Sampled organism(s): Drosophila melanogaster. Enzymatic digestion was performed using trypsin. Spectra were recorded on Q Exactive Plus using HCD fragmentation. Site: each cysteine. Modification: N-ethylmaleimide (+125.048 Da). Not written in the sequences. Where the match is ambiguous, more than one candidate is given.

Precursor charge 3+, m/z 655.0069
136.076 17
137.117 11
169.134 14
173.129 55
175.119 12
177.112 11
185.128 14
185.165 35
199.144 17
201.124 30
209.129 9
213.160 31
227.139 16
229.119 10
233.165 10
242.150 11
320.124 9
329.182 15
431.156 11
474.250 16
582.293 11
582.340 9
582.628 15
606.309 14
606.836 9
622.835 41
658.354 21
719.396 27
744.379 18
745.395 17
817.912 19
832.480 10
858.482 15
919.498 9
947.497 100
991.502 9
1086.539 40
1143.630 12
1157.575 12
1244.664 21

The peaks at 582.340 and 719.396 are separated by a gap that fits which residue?
The match is histidine (H): gap 137.056, residue mass 137.059.

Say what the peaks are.
* 947.497 = y7
* 173.129 = a2
* 622.835 = y10++
* 201.124 = b2
* 719.396 = y5
* 1244.664 = y10
* 658.354 = y11++
* 817.912 = y14++
* 744.379 = y13++
* 474.250 = y7++
* 329.182 = b3
* 175.119 = y1
* 242.150 = internal LQ
* 320.124 = internal FGD
* 582.340 = y4

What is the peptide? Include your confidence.
SLQFGDAPSLPMHFFLR
ID confidence: 0.90